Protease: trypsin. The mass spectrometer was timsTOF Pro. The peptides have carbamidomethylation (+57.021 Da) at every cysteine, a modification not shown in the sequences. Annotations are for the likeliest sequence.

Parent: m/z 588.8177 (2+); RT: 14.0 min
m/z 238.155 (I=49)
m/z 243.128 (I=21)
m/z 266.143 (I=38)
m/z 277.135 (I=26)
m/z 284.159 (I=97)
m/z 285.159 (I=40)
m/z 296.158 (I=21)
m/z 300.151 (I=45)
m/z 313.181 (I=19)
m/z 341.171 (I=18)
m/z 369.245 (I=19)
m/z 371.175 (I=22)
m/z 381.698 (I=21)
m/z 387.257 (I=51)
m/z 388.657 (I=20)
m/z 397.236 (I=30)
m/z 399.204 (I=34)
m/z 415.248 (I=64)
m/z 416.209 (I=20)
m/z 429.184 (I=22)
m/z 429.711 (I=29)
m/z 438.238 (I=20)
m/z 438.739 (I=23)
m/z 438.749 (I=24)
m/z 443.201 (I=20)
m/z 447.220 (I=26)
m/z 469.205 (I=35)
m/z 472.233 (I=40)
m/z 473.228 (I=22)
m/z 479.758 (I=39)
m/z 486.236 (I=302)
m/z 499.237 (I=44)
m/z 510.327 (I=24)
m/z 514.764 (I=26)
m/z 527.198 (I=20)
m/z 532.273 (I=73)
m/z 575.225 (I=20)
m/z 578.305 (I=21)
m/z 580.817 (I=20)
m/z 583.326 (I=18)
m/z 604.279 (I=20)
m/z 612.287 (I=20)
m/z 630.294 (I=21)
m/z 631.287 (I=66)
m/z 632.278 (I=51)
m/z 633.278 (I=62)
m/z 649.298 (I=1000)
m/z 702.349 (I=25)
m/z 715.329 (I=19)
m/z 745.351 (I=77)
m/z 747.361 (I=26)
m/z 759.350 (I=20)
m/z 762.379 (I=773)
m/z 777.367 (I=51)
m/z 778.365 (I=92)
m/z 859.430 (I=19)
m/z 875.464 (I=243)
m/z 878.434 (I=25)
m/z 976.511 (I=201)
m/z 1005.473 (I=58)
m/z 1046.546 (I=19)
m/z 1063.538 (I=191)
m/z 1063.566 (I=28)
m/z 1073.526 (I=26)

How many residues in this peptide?
Residue count: 10.

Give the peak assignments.
y3+ +SHR	399.204
y4+ +S	486.236
y5+ +Y	649.298
y6+ +L	762.379
y6++	381.698
y7+ +L	875.464
y7++	438.238
y8+ +T	976.511
y9+ +S	1063.538
y9++	532.273
b4+	415.248
y4-NH3+	469.205
y5-H2O+	631.287
y5-NH3+	632.278
y6-NH3+	745.351
y8-H2O++	479.758
b3-H2O+	284.159
b4-H2O+	397.236
b5-H2O+	510.327
a4+	387.257

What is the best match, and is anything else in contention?
ISTLLYSSHR
Confidence in the match: 99%
Other possibilities: none

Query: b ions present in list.
b4.

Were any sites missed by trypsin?
No site was missed.